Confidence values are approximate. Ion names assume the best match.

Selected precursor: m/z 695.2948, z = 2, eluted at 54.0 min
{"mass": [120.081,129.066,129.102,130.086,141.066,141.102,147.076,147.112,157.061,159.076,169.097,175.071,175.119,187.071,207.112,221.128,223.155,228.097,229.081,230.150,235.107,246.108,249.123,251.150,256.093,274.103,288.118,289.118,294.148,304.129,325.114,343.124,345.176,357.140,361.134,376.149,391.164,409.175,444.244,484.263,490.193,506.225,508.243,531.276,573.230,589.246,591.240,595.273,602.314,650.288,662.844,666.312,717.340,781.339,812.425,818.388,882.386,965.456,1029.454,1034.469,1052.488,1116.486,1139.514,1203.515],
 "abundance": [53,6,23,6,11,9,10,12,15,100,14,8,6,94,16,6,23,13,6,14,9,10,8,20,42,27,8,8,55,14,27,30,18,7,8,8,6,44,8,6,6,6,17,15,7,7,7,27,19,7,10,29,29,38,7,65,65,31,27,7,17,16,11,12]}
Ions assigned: Imm-F = 120.081; y1-H2O+ = 129.102; y1-NH3+ = 130.086; internal SS-CO = 147.076; y1+ = 147.112; internal SS-H2O = 157.061; a2+ = 159.076; internal SS = 175.071; b2+ = 187.071; internal SF-CO = 207.112; internal FT-CO = 221.128; y2-CH4SO+ = 230.150; internal SF = 235.107; a3+ = 246.108; internal FT = 249.123; b3-H2O+ = 256.093; b3+ = 274.103; internal TDA = 288.118; y2+ = 294.148; b4-H2O+ = 343.124; y3-CH4SO+ = 345.176; b4+ = 361.134; y3-H2O+ = 391.164; y3+ = 409.175; y4-CH4SO+ = 444.244; b5-H2O+ = 490.193; y9-H2O++ = 506.225; y4+ = 508.243; y5-CH4SO+ = 531.276; b6-H2O+ = 591.240; y5+ = 595.273; y6-CH4SO+ = 602.314; y6+ = 666.312; y7-CH4SO+ = 717.340; y7+ = 781.339; y8-CH4SO+ = 818.388; y8+ = 882.386; y9-CH4SO+ = 965.456; y9+ = 1029.454; y10-CH4SO+ = 1052.488; y10+ = 1116.486; y11-CH4SO+ = 1139.514; y11+ = 1203.515
Assignment: DASSFTDASVDM(+15.99)K [almost certain, 99%]
Mods: oxidation on M12; Elemental formula: C56H88N14O25S; Precursor error: -1.1 ppm; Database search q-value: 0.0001; Source protein: LysM domain-containing protein (AXG93_3265s1020, A0A176VM98); Taxon: Marchantia polymorpha

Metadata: The sample was sourced from Marchantia polymorpha. The proteins were cleaved with trypsin. Acquisition: HCD on Orbitrap Exploris 480.